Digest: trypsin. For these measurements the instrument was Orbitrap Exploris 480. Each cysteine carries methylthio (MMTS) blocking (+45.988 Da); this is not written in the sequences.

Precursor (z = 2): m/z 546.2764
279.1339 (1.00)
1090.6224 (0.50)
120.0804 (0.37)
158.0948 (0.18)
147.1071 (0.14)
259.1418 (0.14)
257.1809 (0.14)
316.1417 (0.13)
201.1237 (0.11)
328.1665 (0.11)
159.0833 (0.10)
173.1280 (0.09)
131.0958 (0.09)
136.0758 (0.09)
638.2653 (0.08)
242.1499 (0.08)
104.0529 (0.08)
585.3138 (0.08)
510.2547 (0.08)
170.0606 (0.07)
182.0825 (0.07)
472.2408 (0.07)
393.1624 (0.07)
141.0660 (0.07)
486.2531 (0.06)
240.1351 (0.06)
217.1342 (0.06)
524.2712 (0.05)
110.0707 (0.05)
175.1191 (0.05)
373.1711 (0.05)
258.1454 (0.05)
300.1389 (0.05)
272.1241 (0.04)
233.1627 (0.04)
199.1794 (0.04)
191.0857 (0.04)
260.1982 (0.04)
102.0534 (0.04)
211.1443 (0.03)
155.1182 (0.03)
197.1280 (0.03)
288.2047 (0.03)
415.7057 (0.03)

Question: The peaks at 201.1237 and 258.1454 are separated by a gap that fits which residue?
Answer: The gap equals 57.0217 and corresponds to glycine (G), which has a residue mass of 57.0215.

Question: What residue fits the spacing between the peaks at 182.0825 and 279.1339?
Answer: That is a gap of 97.0514, so it matches proline (P) (residue mass 97.0528).

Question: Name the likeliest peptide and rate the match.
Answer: VTGVDIPMPY 99%

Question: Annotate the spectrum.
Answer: {"182.0825": "y(1)+ +Y", "279.1339": "y(2)+ +P", "201.1237": "b(2)+ +VT", "258.1454": "b(3)+ +G", "472.2408": "b(5)+ +VD", "240.1351": "b(3)-H2O+", "173.1280": "a(2)+", "272.1241": "internal-GVD", "373.1711": "internal-TGVD", "104.0529": "M immonium", "136.0758": "Y immonium"}

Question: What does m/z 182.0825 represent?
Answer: m/z 182.0825 corresponds to y(1)+, i.e. the last residue (Y), charge 1+.